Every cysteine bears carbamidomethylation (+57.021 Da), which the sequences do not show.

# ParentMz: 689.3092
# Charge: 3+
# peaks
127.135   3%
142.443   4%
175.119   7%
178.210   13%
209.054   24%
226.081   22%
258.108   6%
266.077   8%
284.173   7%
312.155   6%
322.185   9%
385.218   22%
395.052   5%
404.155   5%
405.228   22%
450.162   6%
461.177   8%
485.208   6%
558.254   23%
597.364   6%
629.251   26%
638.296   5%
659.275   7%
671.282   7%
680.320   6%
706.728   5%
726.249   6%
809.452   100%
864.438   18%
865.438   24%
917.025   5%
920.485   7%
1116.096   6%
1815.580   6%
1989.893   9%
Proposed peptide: [-17.0265]-QNGPSEM[+15.9949]EQEQPDVITHK
Estimated confidence: 90%
Monoisotopic mass: 2064.9058 Da
Precursor error: -0.0 ppm
Explained intensity: 53%
Protein's organism: Trichoplusia ni
Precursor neutral mass: 2064.906 Da
Ions assigned: y2 284.173 | y3 385.218 | y5 597.364 | y7 809.452 | y7++ 405.228 | b2 226.081 | y8-NH3 920.485 | b2-NH3 209.054 | b3-NH3 266.077 | b5-NH3 450.162 | int EQ 258.108 | int PDV 312.155

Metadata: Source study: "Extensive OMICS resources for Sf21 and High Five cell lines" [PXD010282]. Organisms in this study: Spodoptera frugiperda and Trichoplusia ni. Sample conditions: strain: High Five; material: cells; extract: tryptic peptides, high pH reversed-phase prefractionated; method: MaxQuant Andromeda peak list, HCD FTMS. Peptides were produced with trypsin as the protease. The software merged each recognised isotope cluster into one peak at charge 1.